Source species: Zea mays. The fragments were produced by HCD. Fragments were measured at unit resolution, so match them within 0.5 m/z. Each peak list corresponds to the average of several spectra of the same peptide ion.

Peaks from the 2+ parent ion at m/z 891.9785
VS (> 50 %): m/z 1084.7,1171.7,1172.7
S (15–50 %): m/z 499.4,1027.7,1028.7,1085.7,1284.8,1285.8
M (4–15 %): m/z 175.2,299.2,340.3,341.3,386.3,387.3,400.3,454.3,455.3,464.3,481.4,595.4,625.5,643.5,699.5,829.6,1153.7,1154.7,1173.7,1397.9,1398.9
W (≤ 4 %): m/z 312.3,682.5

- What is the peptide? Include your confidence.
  {"DGVNLLSGPTWAVQLGR": 0.99}

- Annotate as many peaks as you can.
  175.2 = y1, 643.5 = y6, 829.6 = y7, 1027.7 = y9, 1084.7 = y10, 1171.7 = y11, 1284.8 = y12, 1397.9 = y13, 386.3 = b4, 499.4 = b5, 699.5 = b7, 625.5 = y6-H2O, 1153.7 = y11-H2O, 1154.7 = y11-NH3, 481.4 = b5-H2O, 595.4 = b6-NH3, 682.5 = b7-NH3, 387.3 = b4 iso1, 1028.7 = y9 iso1, 1085.7 = y10 iso1, 1172.7 = y11 iso1, 1285.8 = y12 iso1, 1398.9 = y13 iso1

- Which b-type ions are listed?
  b4, b5 and b7.

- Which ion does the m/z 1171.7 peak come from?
  m/z: 1171.7 | Ion: y11 | Description: the last 11 residues (SGPTWAVQLGR), charge 1+

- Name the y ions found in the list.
  y1, y6, y7, y9, y10, y11, y12 and y13.